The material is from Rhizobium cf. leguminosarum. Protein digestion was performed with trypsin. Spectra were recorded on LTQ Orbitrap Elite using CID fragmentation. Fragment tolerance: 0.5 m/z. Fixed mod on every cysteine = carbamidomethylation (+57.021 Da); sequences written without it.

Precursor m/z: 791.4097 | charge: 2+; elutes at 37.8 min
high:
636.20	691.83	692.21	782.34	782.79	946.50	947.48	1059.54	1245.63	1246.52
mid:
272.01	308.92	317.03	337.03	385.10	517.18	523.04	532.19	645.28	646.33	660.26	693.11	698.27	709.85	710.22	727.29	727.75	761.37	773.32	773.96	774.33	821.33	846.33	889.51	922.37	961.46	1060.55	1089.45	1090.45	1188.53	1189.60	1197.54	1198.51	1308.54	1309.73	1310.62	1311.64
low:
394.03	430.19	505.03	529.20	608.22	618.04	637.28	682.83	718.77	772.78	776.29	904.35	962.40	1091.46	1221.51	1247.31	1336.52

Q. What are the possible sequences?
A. GAAHGEIGQTQFLPR
Confidence: 0.99
Other possibilities: n/a

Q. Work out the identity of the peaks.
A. y2 = 272.01, b4 = 337.03, y3 = 385.10, b5 = 394.03, b6-H2O = 505.03, b6 = 523.04, y4 = 532.19, a7 = 608.22, b7 = 636.20, b7 M+1 = 637.28, y5 = 660.26, y12-H2O 2+ = 682.83, y12 2+ = 691.83, y13 2+ = 727.29, y6 = 761.37, parent-H2O 2+ = 782.79, b9 = 821.33, y7 = 889.51, b10-H2O = 904.35, b10 = 922.37, y8 = 946.50, y8 M+1 = 947.48, y9 = 1059.54, y9 M+1 = 1060.55, y10 = 1188.53, y10 M+1 = 1189.60, b12 = 1197.54, b12 M+1 = 1198.51, y11 = 1245.63, y11 M+1 = 1246.52, b13 = 1310.62, b13 M+1 = 1311.64